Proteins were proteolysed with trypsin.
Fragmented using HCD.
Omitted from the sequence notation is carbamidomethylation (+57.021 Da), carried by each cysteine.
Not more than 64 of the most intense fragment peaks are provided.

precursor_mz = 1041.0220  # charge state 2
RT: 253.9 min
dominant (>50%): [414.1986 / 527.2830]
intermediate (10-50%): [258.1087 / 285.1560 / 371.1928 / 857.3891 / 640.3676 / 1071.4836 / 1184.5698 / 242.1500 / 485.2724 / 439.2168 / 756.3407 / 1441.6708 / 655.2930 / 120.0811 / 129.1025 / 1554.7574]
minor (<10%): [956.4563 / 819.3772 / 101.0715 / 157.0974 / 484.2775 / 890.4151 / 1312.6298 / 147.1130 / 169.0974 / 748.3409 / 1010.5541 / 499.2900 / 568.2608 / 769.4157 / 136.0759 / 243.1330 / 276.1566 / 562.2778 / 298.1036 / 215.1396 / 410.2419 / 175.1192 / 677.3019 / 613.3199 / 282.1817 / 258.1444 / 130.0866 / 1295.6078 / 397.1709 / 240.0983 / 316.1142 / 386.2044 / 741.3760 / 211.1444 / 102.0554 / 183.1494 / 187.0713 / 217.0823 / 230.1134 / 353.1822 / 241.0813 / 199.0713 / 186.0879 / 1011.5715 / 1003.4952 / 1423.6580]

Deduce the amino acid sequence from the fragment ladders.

The precursor has m/z 1041.0220 and charge 2+, which gives a neutral mass of 2080.029 Da.

y series, reading in from the C-terminus, initial value water plus a proton (19.018):
y1 147.1130: +128.0952 = K
y2 276.1566: +129.0436 = E
y3 439.2168: +163.0602 = Y
y4 568.2608: +129.0440 = E
y5 655.2930: +87.0322 = S
y6 756.3407: +101.0477 = T
y7 857.3891: +101.0484 = T
y8 956.4563: +99.0672 = V
y9 1071.4836: +115.0273 = D
y10 1184.5698: +113.0862 = L/I
y11 1312.6298: +128.0600 = Q
y12 1441.6708: +129.0410 = E
y13 1554.7574: +113.0866 = L/I
Last y -> MH+ (whole peptide): 526.28 = an unresolved gap

Reading from the N-terminal end, the b series starts at a proton (1.007):
b 157.0974: +156.0901 = a gap that fits R, or G + V (order open)
b 285.1560: +128.0586 = Q
b 414.1986: +129.0426 = E
b 527.2830: +113.0844 = L/I
b 640.3676: +113.0846 = L/I
b 769.4157: +129.0481 = E
b 1010.5541: +241.1384 = a gap that fits L/I + Q (order open)

Result: (156.0901 Da)QELLEQLDVTTSEYEK, incomplete where a mass is shown. Any L could be I.

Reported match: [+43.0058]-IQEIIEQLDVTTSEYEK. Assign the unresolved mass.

- [+43.0058]-I: calculated 156.090, observed 156.0901
Total: 2080.021 Da calculated, 2080.029 Da from the precursor.

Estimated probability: 99%
Explained peaks: y1 (147.1130) | y2 (276.1566) | y3 (439.2168) | y4 (568.2608) | y5 (655.2930) | y6 (756.3407) | y7 (857.3891) | y8 (956.4563) | y9 (1071.4836) | y10 (1184.5698) | y11 (1312.6298) | y12 (1441.6708) | y13 (1554.7574) | b1 (157.0974) | b2 (285.1560) | b3 (414.1986) | b4 (527.2830) | b5 (640.3676) | b6 (769.4157) | b8 (1010.5541) | y1-NH3 (130.0866) | y2-H2O (258.1444) | y11-NH3 (1295.6078) | y12-H2O (1423.6580) | b3-NH3 (397.1709) | a1 (129.1025) | a3 (386.2044) | a4 (499.2900) | int SE-H2O (199.0713) | int EI-CO (215.1396) | int SE (217.0823) | int QE-CO (230.1134) | int QE-H2O (240.0983) | int QL (242.1500) | int EI (243.1330) | int QE (258.1087) | int QEI-H2O (353.1822) | int QEI (371.1928) | int QEII (484.2775) | imm. Q (101.0715) | imm. E (102.0554) | imm. Y (136.0759)